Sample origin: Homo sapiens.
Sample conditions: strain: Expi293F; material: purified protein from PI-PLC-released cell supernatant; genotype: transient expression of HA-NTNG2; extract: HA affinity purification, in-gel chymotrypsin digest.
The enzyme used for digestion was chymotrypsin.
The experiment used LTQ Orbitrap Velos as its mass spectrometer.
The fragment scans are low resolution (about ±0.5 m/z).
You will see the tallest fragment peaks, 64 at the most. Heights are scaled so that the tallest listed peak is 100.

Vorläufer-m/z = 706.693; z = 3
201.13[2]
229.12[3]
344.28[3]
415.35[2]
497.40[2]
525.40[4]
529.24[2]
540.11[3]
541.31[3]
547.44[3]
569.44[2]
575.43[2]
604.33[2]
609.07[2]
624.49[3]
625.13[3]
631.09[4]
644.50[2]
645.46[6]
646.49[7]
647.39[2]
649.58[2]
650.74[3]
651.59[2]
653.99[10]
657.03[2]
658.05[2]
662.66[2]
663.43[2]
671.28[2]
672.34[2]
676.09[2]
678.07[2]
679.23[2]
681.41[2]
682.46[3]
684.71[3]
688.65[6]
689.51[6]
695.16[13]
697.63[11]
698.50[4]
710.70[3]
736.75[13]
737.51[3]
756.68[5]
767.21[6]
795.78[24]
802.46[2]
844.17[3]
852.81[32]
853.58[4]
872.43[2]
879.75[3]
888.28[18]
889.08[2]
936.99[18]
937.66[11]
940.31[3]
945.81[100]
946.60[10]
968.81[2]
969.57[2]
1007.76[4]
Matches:
  DIDANGILNVTATDKSTGKAN | 90%
Molecular formula: C87H148N26O35; Theoretical neutral mass: 2117.0600 Da; Matched intensity: 49%; Bonds covered: 7 of 20; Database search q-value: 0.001; Protein match: Heat shock 70 kDa protein 1A (HSPA1A, P0DMV8); Position in protein: 479-499; Protein's organism: Homo sapiens
Identified fragments:
229.12  b2
344.28  b3
415.35  b4
547.44  y11^2
653.99  y13^2
681.41  b7-H2O
767.21  y15^2
795.78  y16^2
852.81  y17^2
888.28  y18^2
945.81  y19^2